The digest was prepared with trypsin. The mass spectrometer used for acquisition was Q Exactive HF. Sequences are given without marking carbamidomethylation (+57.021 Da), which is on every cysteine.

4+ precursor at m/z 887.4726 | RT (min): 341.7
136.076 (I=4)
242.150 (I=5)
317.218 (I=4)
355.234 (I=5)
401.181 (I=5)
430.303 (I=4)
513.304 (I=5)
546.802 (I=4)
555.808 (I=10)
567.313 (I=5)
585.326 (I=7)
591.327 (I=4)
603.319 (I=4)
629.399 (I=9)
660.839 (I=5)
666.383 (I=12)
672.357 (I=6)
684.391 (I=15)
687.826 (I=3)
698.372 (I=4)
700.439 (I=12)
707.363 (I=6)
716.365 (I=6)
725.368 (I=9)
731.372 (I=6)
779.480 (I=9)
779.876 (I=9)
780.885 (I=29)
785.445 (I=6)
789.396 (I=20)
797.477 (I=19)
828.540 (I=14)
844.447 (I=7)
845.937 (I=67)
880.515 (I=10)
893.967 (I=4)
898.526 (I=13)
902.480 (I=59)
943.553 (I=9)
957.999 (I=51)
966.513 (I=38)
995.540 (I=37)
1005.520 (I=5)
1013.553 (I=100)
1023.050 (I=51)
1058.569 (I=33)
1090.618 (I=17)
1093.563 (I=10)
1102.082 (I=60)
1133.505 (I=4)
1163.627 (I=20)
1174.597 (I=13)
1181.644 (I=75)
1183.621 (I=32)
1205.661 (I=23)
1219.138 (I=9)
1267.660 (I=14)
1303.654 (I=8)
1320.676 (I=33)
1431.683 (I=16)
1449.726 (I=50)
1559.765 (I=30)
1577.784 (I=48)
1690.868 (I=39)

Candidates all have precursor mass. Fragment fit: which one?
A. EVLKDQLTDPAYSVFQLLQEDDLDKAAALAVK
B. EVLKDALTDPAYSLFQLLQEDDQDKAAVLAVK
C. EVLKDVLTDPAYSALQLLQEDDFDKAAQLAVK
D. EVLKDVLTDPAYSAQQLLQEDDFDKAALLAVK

Choice C, EVLKDVLTDPAYSALQLLQEDDFDKAAQLAVK.

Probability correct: 0.99
Fragment matches: 136.076 imm Y | 242.150 int. LQ | 317.218 y3 | 355.234 int. LQL | 430.303 y4 | 546.802 b10-18^2+ | 555.808 b10^2+ | 567.313 b5-18 | 585.326 b5 | 591.327 b11^2+ | 603.319 int. PAYSAL | 629.399 y6 | 660.839 y12^2+ | 666.383 b6-18 | 684.391 b6 | 700.439 y7 | 707.363 b13-18^2+ | 716.365 b13^2+ | 725.368 y13^2+ | 780.885 y14-17^2+ | 789.396 y14^2+ | 797.477 b7 | 828.540 y8 | 845.937 y15^2+ | 880.515 b8-18 | 893.967 y16-17^2+ | 898.526 b8 | 902.480 y16^2+ | 943.553 y9 | 957.999 y17-17^2+ | 966.513 y17^2+ | 995.540 b9-18 | 1013.553 b9 | 1023.050 y18^2+ | 1058.569 y19^2+ | 1090.618 y10 | 1102.082 y20^2+ | 1163.627 b11-18 | 1181.644 b11 | 1183.621 y21^2+ | 1205.661 y11 | 1219.138 y22^2+ | 1267.660 y23^2+ | 1303.654 y12-17 | 1320.676 y12 | 1449.726 y13 | 1559.765 y14-18 | 1577.784 y14 | 1690.868 y15